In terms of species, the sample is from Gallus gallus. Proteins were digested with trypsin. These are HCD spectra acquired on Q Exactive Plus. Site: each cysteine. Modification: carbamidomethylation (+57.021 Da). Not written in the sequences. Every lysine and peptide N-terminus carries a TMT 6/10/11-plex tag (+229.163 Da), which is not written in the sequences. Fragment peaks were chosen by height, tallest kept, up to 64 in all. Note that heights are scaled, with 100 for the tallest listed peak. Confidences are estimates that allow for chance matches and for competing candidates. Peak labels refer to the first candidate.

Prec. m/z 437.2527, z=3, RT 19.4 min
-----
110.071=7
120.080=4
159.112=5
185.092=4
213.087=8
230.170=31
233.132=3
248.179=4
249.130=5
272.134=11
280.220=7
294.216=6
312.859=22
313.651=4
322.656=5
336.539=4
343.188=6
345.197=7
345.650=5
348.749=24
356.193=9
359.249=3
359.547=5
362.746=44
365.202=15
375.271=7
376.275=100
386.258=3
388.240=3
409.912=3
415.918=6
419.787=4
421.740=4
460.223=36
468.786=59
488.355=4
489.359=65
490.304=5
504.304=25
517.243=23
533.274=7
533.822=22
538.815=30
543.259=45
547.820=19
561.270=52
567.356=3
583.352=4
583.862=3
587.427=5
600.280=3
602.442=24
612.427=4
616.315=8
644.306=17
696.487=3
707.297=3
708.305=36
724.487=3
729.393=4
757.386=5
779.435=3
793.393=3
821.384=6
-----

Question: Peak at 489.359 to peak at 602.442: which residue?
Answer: Gap of 113.083 observed, consistent with residue mass 113.084 for leucine or isoleucine (L/I).

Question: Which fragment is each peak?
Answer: 376.275 y1; 489.359 y2; 602.442 y3; 345.197 b1; 460.223 b2; 561.270 b3; 708.305 b4; 821.384 b5; 359.249 y1-NH3; 543.259 b3-H2O; 644.306 b4-CH4SO; 757.386 b5-CH4SO; 533.274 a3; 793.393 a5; 415.918 precursor-CH4SO³⁺; 230.170 cleaved tag

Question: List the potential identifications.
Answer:
  DDTM[+15.9949]LLK (prob. 99%)

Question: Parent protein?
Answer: 60 kDa heat shock protein, mitochondrial (HSPD1, Q5ZL72), residues 353 to 359.

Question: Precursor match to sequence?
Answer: The error is -0.2 ppm, given a calculated m/z of 437.2528.

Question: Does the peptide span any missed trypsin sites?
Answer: None were missed.